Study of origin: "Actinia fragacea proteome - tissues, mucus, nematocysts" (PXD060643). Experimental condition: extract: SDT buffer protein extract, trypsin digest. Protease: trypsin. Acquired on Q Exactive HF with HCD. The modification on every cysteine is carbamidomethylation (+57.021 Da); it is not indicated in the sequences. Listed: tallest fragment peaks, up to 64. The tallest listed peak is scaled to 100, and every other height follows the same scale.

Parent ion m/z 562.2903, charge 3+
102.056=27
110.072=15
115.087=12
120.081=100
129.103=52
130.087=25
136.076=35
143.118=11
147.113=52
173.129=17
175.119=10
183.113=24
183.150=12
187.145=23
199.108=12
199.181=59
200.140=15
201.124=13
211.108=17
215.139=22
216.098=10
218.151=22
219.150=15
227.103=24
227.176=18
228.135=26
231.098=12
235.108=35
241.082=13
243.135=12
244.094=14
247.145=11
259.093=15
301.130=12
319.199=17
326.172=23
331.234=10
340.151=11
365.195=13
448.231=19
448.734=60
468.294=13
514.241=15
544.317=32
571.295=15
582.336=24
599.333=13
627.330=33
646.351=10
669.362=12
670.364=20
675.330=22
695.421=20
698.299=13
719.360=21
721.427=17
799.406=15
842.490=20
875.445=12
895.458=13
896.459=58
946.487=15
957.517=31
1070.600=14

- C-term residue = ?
  Lysine, symbol K.

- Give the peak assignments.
  * 102.06 = immonium E
* 110.07 = immonium H
* 120.08 = immonium F
* 129.10 = y1-H2O+
* 130.09 = y1-NH3+
* 147.11 = y1+
* 200.14 = a2+
* 201.12 = y2-NH3+
* 211.11 = b2-NH3+
* 218.15 = y2+
* 228.14 = b2+
* 331.23 = y3+
* 340.15 = b3-NH3+
* 365.20 = internal-LNH
* 468.29 = y4+
* 582.34 = y5+
* 695.42 = y6+
* 842.49 = y7+
* 957.52 = y8+
* 1070.60 = y9+

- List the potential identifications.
  LNEEELDFLNHLAK (confidence 99%)

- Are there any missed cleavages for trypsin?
  No missed sites.

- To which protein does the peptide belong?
  Transcription factor A, mitochondrial-like (LOC116297037, A0A6P8I7K1, Actinia tenebrosa), residues 188 to 201.

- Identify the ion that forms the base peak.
  That peak, m/z 120.081, is immonium F: the immonium ion of phenylalanine.